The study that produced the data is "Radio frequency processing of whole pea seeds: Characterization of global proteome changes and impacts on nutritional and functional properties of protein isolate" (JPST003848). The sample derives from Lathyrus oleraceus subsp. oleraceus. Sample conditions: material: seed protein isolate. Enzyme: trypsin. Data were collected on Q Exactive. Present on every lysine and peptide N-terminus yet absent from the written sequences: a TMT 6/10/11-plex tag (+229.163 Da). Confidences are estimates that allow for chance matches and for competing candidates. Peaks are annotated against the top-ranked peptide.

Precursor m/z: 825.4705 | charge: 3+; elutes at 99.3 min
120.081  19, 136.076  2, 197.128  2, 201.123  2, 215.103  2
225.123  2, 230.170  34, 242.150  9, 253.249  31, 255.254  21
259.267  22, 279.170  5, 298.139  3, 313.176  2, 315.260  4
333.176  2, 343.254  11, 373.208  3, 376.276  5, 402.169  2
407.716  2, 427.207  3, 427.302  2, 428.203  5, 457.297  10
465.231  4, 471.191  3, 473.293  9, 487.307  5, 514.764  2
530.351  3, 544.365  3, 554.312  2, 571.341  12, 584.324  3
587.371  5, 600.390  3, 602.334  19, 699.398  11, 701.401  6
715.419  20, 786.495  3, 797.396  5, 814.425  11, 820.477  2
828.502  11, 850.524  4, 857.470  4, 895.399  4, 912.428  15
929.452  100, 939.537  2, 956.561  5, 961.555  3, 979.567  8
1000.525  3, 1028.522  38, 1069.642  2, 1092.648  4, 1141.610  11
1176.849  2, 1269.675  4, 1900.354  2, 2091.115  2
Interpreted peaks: 120.081 -> immonium F, 215.103 -> int DV, 230.170 -> tag ion, 242.150 -> int LQ, 279.170 -> y_2, 315.260 -> a_1, 343.254 -> b_1, 457.297 -> b_2, 473.293 -> int KD, 487.307 -> int EK, 554.312 -> b_3-NH3, 571.341 -> b_3, 584.324 -> int EKD-H2O, 600.390 -> int LEK, 602.334 -> int EKD, 699.398 -> b_4, 701.401 -> int EKDV, 715.419 -> int LEKD, 797.396 -> b_5-NH3, 814.425 -> b_5, 850.524 -> y_5, 912.428 -> b_6-NH3, 929.452 -> b_6, 961.555 -> y_6-H2O, 979.567 -> y_6, 1000.525 -> a_7, 1028.522 -> b_7, 1092.648 -> y_7, 1141.610 -> b_8, 1269.675 -> b_9
Match: LNNQDDVLQLLEKDVFL
How sure: 0.99
Competing matches: n/a
Molecular formula: C106[13C]8H186N24[15N]2O34
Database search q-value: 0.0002
Protein match: STI1/HOP DP domain-containing protein (KIW84_056463, A0A9D4X3A9)
Neutral mass: 2473.390 Da
Order not fixed by the main ion series: K13-V15, F16-L17